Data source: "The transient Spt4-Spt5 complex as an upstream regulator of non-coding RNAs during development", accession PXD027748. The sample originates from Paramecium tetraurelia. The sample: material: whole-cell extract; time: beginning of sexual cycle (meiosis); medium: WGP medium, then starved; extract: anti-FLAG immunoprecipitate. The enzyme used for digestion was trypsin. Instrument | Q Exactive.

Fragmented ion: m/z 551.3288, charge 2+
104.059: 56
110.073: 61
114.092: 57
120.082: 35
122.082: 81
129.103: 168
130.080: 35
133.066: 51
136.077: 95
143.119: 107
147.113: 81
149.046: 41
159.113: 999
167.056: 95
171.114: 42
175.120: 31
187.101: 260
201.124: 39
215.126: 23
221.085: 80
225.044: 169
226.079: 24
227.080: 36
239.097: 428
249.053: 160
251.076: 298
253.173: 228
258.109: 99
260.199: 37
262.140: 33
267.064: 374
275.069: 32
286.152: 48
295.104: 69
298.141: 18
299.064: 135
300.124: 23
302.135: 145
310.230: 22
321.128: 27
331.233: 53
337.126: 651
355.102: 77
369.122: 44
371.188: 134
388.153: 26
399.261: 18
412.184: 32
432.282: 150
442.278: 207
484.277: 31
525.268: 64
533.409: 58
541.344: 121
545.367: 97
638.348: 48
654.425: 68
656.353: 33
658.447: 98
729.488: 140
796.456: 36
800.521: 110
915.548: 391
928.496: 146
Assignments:
* 129.103 = y1-H2O
* 147.113 = y1
* 159.113 = a2
* 258.109 = int DAA
* 260.199 = y2
* 302.135 = b3
* 331.233 = y3
* 399.261 = int ALIT
* 432.282 = y4
* 545.367 = y5
* 658.447 = y6
* 729.488 = y7
* 800.521 = y8
* 915.548 = y9
Call: SVDAALITAIK, probability 99%
Intensity explained: 34%
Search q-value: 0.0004